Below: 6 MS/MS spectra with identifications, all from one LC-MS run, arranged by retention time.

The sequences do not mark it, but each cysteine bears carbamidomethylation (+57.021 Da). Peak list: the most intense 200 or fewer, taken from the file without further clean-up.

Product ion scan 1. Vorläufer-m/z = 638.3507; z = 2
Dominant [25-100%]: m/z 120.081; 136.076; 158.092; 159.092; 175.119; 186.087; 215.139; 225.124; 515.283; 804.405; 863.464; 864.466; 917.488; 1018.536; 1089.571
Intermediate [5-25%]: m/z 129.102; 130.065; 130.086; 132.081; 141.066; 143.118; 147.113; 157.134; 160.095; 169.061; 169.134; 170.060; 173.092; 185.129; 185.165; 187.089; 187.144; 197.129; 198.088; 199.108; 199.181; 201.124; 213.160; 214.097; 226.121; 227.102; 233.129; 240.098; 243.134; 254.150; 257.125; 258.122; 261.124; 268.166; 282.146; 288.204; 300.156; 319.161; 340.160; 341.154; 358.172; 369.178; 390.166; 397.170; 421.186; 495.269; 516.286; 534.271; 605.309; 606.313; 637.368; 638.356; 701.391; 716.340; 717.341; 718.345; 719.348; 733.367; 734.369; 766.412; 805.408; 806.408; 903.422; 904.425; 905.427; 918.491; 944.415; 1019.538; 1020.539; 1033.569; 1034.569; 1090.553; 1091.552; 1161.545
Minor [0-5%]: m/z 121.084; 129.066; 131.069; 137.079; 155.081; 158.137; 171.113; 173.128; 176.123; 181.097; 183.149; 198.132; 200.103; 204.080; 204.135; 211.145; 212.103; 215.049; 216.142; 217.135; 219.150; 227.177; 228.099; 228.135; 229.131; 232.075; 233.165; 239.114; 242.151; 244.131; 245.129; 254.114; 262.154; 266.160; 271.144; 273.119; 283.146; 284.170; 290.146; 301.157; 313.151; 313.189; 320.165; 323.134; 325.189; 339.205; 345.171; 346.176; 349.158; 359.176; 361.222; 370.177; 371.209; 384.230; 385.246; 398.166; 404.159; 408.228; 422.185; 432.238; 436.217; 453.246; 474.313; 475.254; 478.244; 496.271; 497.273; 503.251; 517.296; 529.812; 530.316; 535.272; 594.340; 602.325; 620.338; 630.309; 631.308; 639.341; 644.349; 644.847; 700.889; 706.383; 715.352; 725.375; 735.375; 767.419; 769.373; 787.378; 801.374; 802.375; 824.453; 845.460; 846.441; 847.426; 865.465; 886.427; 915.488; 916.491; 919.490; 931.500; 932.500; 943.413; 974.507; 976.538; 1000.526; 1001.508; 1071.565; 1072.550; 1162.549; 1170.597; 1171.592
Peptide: NAAVLAQALMDR via the M+3 peak
Est. probability: 90%
Calculated monoisotopic mass: 1271.6656 Da
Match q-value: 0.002
Interpreted peaks: y7 (804.405), b2 (186.087), y1 (175.119), a2 (158.092), y8 (917.488), y6 (733.367), y7 M+1 (805.408), b3 (257.125), y6-NH3 M+2 (718.345), y5 (605.309), y6-NH3 M+1 (717.341), y8 M+1 (918.491), y6 M+1 (734.369), y4 (534.271), b3-NH3 (240.098), b2 M+1 (187.089), y3 (421.186), y7 M+2 (806.408), y6-NH3 (716.340), y5 M+1 (606.313), y6-NH3 M+3 (719.348), b2-NH3 (169.061), y8 M+2 (919.490), y2 (290.146), b3-H2O (239.114), int. AAV (242.151), y6 M+2 (735.375), y6-H2O (715.352), y7-NH3 (787.378), a3 (229.131), y1 M+1 (176.123), int. LAQ (313.189), y4 M+1 (535.272), y2-NH3 (273.119), y3-NH3 (404.159), y3 M+1 (422.185)

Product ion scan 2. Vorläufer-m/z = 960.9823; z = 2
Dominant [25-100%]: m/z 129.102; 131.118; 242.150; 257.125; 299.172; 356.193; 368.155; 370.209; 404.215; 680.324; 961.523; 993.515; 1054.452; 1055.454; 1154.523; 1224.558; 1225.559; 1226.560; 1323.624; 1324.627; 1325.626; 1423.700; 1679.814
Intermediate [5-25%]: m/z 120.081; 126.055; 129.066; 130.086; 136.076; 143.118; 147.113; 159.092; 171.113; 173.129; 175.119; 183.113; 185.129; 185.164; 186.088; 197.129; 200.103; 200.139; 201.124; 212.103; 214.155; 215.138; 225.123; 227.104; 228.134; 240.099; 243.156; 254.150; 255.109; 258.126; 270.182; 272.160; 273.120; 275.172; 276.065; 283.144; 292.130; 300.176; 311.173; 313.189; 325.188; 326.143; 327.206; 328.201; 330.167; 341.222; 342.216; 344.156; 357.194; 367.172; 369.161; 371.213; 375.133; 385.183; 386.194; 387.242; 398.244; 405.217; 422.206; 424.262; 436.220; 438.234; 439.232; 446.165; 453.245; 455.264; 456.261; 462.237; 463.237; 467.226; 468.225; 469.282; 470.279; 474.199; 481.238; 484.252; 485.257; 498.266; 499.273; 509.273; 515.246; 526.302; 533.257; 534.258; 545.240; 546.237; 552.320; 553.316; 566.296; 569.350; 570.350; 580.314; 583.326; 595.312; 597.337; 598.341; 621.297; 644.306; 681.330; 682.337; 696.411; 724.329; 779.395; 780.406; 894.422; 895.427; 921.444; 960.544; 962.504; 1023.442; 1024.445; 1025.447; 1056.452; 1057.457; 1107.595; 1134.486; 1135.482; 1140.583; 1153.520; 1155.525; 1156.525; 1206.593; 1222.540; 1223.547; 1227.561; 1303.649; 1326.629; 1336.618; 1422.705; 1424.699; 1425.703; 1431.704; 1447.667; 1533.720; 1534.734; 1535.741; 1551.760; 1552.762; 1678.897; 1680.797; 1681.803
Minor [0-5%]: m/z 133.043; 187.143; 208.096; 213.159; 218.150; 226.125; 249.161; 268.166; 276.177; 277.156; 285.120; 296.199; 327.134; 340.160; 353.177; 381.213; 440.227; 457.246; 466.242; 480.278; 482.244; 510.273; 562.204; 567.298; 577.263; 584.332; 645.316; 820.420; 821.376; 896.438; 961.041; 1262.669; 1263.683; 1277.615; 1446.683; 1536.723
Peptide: IQGAQVVAVCDVFEEGAK via the M+1 peak
Est. probability: 99%
Calculated monoisotopic mass: 1918.9459 Da
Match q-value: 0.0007
Interpreted peaks: y11 M+1 (1225.559), y12 M+1 (1324.627), b2 (242.150), b3 (299.172), int. QGA (257.125), y11 (1224.558), y10 M+1 (1154.523), y11 M+2 (1226.560), y9 M+1 (1055.454), y12 (1323.624), y12 M+2 (1325.626), y6 (680.324), y13 M+1 (1423.700), int. GAQV (356.193), y9 (1054.452), y1-H2O (129.102), b4 (370.209), y4 (404.215), imm(F) (120.081), int. QGAQ (385.183), y6 M+1 (681.330), y10 (1153.520), y5 (533.257), b2-NH3 (225.123), y3 (275.172), y1 (147.113), y7 (779.395), y11 M+3 (1227.561), y9 M+2 (1056.452), b6 (597.337), y10 M+2 (1155.525), y12 M+3 (1326.629), y13 M+2 (1424.699), b5 (498.266), int. VCD (375.133), b3 M+1 (300.176), y13 (1422.705), a4 (342.216), y17-NH3 2+ (895.427), b2 M+1 (243.156), y14-NH3 M+1 (1534.734), y8 (894.422), b5-NH3 (481.238), int. GAQV M+1 (357.194), y2-NH3 (201.124), y2-H2O (200.139), y5 M+1 (534.258), int. QGA M+1 (258.126), b6 M+1 (598.341), y1-NH3 (130.086), y13 M+3 (1425.703), y4 M+1 (405.217), b6-NH3 (580.314), b4 M+1 (371.213), a2 (214.155), y9 M+3 (1057.457), y14-NH3 (1533.720), y10 M+3 (1156.525), int. VVA (270.182), int. QVV (327.206), b5 M+1 (499.273), y14-NH3 M+2 (1535.741), y6 M+2 (682.337), y5-H2O (515.246), b7 (696.411), int. VCDV (474.199), b5-NH3 M+1 (482.244), y3 M+1 (276.177), b2-NH3 M+1 (226.125), y2 (218.150), y10 2+ (577.263), imm(C(cam)) (133.043)

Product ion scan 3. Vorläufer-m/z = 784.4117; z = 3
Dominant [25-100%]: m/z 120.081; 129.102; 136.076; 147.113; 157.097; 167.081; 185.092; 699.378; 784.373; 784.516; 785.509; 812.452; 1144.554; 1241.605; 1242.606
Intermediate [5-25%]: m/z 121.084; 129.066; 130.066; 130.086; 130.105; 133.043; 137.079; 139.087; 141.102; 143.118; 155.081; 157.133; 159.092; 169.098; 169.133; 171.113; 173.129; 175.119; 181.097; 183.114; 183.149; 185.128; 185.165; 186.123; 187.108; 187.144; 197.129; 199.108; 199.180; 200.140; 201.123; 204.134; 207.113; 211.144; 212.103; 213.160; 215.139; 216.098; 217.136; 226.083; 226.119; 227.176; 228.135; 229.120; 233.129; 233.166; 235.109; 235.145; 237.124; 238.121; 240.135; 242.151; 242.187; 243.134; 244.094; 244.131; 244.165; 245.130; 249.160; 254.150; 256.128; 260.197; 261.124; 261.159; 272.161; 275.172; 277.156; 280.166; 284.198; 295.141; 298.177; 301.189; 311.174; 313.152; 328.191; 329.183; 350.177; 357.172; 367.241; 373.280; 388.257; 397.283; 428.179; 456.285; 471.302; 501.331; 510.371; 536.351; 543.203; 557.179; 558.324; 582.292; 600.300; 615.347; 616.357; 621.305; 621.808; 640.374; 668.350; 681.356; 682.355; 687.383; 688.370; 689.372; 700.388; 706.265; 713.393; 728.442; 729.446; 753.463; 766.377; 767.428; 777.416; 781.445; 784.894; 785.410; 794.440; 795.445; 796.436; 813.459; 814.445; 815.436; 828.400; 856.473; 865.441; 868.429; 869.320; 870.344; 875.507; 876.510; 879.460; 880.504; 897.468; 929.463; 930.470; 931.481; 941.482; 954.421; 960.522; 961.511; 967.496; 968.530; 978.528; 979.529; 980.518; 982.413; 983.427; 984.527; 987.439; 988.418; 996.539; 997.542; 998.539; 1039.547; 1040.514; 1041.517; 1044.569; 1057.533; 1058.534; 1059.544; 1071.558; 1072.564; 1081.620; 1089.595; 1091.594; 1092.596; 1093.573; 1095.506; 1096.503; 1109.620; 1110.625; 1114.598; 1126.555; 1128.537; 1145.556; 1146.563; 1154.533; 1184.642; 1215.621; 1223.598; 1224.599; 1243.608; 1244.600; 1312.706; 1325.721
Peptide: ENIKDVLPSLPSQDDYYLLK via the M+1 peak
Est. probability: 99%
Calculated monoisotopic mass: 2349.2104 Da
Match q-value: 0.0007
Interpreted peaks: imm(Y) (136.076), y1-H2O (129.102), y10 (1241.605), y1 (147.113), y10 M+1 (1242.606), y9 (1144.554), b7 (812.452), y1-NH3 (130.086), b9-H2O (978.528), y9 M+1 (1145.556), y2 (260.197), y10 M+2 (1243.608), b9 (996.539), b2 (244.094), y7 (929.463), b7 M+1 (813.459), y8 (1057.533), b7-H2O (794.440), int. IKDV (456.285), int. LPS-H2O (280.166), y10 2+ (621.305), b9-H2O M+1 (979.529), int. PSQD (428.179), b10 (1109.620), b9 M+1 (997.542), int. PSQDD (543.203), b6-H2O (681.356), b5 (600.300), y8 M+1 (1058.534), int. PSQ (313.152), int. PSQ-H2O (295.141), y7 M+2 (931.481), a2 (216.098), b2-H2O (226.083), y3 (373.280), b5-H2O (582.292), y7 M+1 (930.470), imm(Y) M+1 (137.079), b7-H2O M+1 (795.445), y4 (536.351), y10 2+ M+1 (621.808), b6-H2O M+1 (682.355), y9 M+2 (1146.563), int. PSQDDY (706.265), b10 M+1 (1110.625), y10-H2O M+1 (1224.599), int. LPS (298.177), y10 M+3 (1244.600), y3 2+ (187.144), y2-H2O (242.187), a10 (1081.620), y9-H2O (1126.555), y10-H2O (1223.598), y1-H2O M+1 (130.105), y8 M+2 (1059.544), b9 M+2 (998.539), a3 (329.183)

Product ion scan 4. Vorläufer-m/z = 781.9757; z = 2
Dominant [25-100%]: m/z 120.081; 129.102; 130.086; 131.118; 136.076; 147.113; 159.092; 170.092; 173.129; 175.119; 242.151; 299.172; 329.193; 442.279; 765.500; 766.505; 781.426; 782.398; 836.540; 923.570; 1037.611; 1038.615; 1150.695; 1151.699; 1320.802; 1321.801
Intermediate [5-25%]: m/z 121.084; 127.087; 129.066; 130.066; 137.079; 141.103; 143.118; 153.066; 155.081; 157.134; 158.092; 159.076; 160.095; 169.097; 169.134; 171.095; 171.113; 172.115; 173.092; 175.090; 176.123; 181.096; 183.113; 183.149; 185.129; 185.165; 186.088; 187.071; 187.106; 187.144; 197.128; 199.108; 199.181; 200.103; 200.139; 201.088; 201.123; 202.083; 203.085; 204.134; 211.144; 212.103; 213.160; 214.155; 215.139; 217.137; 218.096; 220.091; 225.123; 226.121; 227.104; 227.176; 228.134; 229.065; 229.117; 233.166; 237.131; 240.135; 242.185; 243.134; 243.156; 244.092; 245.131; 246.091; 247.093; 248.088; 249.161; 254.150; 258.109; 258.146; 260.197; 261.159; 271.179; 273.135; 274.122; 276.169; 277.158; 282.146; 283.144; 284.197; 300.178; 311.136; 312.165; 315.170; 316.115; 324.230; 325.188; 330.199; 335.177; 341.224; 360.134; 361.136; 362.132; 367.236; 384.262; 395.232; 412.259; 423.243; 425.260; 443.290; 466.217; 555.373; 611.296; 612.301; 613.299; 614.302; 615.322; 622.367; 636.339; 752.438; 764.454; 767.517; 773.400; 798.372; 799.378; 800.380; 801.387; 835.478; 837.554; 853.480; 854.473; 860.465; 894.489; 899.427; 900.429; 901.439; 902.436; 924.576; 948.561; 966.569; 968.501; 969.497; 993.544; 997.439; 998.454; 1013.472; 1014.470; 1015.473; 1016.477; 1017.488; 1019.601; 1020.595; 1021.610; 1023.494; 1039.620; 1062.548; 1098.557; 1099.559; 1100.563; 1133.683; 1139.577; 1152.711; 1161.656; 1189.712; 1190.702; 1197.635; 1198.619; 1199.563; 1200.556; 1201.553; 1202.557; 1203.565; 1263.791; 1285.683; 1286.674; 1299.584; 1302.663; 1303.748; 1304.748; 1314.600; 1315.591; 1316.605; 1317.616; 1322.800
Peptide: LQGILNSAPLLLPGR via the M+1 peak
Est. probability: 99%
Calculated monoisotopic mass: 1560.9352 Da
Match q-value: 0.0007
Interpreted peaks: b3 (299.172), y7 (765.500), y11 (1150.695), y10 (1037.611), y3 (329.193), b2 (242.151), y1 (175.119), y11 M+1 (1151.699), y13 (1320.802), y9 (923.570), y10 M+1 (1038.615), y13 M+1 (1321.801), y7 M+1 (766.505), y8 (836.540), y4 (442.279), a4 (384.262), b4 (412.259), y9 M+1 (924.576), b2-NH3 (225.123), y11 M+2 (1152.711), y10-NH3 (1020.595), y13 M+2 (1322.800), b3 M+1 (300.178), y3-NH3 (312.165), y3 M+1 (330.199), y10 M+2 (1039.620), y10-H2O (1019.601), int. GIL (284.197), y1-NH3 (158.092), y11-NH3 (1133.683), b3-NH3 (282.146), y12 (1263.791), int. PLL (324.230), b4-NH3 (395.232), a2 (214.155), int. LNS (315.170), a3 (271.179), y1 M+1 (176.123), b2 M+1 (243.156)

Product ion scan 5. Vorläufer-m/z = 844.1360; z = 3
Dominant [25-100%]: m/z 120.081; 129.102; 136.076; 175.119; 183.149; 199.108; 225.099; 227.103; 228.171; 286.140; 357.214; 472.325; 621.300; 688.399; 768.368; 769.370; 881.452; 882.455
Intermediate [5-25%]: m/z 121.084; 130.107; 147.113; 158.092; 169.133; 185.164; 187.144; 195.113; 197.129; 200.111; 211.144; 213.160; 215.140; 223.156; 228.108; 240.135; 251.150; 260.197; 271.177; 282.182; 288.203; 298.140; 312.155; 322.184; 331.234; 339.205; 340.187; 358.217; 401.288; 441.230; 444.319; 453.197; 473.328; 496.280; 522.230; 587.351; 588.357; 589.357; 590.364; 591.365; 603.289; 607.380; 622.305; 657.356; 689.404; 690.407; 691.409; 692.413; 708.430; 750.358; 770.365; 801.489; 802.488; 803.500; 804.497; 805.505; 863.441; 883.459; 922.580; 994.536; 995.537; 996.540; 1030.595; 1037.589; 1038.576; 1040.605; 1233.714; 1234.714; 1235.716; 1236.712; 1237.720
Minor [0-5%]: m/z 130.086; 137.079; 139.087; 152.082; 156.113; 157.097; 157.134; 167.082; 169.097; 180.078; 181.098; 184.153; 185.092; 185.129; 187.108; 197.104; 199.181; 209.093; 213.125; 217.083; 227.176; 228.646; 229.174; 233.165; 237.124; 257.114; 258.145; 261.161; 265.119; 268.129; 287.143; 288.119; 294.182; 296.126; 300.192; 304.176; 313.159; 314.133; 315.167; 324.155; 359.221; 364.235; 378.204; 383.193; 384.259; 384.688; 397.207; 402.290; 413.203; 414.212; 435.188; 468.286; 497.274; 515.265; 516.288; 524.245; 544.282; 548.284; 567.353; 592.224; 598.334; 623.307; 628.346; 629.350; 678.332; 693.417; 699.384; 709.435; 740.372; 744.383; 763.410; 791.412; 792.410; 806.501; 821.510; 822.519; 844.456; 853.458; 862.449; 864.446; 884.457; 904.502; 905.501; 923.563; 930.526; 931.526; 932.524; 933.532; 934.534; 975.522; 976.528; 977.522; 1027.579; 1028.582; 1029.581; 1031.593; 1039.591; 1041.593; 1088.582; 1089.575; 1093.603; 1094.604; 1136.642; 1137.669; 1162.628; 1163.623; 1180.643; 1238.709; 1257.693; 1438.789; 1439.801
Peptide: HSPEAVFIIVSNPVDTLTYLALK via the M+3 peak
Est. probability: 98%
Calculated monoisotopic mass: 2526.3734 Da
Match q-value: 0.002
Interpreted peaks: y1-H2O (129.102), b8 (881.452), b7 (768.368), imm(F) (120.081), imm(Y) (136.076), b8 M+1 (882.455), b6 (621.300), b7 M+1 (769.370), b2 (225.099), y6-NH3 (691.409), b9 (994.536), y6-NH3 M+1 (692.413), b9 M+1 (995.537), y11 M+3 (1236.712), b6 M+1 (622.305), y11 M+1 (1234.714), y11 M+2 (1235.716), y1 (147.113), y3 (331.234), b8 M+2 (883.459), y11 (1233.714), int. PEA (298.140), y6 (708.430), b8-H2O (863.441), int. IVS-H2O (282.182), y2 (260.197), int. PVD (312.155), b7-H2O (750.358), y1-H2O M+1 (130.107), y4 (444.319), b6-H2O (603.289), int. PEAVFI (657.356), b5 (522.230), y5 (607.380), y9 (1037.589), b9 M+2 (996.540), imm(F) M+1 (121.084), b8 2+ (441.230), y19-NH3 2+ (1030.595), y6 M+1 (709.435), b10 (1093.603), y7 (821.510), a2 (197.104), y6-NH3 M+2 (693.417), b9-H2O (976.528), int. PEAV (397.207), a8 (853.458), b8-H2O M+1 (864.446), y1-NH3 (130.086), int. PVDT (413.203), b6 M+2 (623.307), a7 (740.372), int. LTY (378.204), b11-H2O (1162.628), imm(Y) M+1 (137.079), b7 2+ (384.688), int. PVD M+1 (313.159), b11-H2O M+1 (1163.623), int. SPE (314.133), int. SPE-H2O (296.126), b10 M+1 (1094.604), b11 (1180.643), int. IVS (300.192), b8 M+3 (884.457), y7 M+1 (822.519)

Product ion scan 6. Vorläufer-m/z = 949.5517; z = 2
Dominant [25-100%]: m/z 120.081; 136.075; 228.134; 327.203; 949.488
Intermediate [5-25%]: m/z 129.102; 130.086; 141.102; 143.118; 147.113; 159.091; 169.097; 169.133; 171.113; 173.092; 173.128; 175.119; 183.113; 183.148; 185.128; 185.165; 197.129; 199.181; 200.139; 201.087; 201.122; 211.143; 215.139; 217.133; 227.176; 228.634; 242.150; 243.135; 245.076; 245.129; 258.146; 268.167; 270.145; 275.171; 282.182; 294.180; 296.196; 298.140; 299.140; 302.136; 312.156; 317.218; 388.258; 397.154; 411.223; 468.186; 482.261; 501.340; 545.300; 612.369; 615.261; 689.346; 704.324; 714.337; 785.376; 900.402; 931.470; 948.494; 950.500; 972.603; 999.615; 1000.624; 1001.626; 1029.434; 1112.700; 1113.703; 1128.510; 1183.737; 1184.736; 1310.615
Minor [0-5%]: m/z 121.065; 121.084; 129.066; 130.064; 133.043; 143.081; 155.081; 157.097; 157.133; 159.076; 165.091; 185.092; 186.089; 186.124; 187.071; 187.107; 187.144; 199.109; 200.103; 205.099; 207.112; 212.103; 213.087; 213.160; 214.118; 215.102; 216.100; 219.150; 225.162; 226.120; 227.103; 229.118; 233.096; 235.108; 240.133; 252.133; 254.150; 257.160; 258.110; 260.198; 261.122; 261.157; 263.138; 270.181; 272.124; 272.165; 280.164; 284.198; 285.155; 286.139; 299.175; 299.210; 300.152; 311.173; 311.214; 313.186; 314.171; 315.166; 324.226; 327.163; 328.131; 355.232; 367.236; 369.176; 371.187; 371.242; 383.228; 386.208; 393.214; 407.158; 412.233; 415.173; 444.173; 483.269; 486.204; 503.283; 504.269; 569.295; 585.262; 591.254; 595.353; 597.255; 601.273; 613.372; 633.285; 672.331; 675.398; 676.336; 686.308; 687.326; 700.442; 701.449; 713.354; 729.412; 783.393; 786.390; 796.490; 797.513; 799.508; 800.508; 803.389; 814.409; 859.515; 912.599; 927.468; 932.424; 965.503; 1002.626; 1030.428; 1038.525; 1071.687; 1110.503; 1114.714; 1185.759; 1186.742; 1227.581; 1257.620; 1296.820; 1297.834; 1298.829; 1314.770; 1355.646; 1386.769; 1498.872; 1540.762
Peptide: AETPAEIAISIVAQLIQK via the M+3 peak
Est. probability: 90%
Calculated monoisotopic mass: 1894.0775 Da
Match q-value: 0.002
Interpreted peaks: y1-H2O (129.102), b2 (201.087), y1 (147.113), y9 M+1 (1000.624), y11 M+1 (1184.736), y3 (388.258), a2 (173.092), y9 (999.615), y2 (275.171), y9 M+2 (1001.626), y1-NH3 (130.086), y11 (1183.737), y10 (1112.700), y4 (501.340), b3 (302.136), y10 M+1 (1113.703), y2-NH3 (258.146), y5-NH3 (612.369), y7 M+1 (800.508), y7 (799.508), y10 M+2 (1114.714), y6 (700.442), y2-H2O (257.160), y12 M+2 (1298.829), y12 (1296.820), y12 M+1 (1297.834), y5-NH3 M+1 (613.372), b8 (783.393), b10-H2O (965.503), y6 M+1 (701.449), y9 M+3 (1002.626), y8 (912.599)

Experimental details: Protease used: trypsin. Fragmentation was carried out by HCD, with Q Exactive HF as the instrument.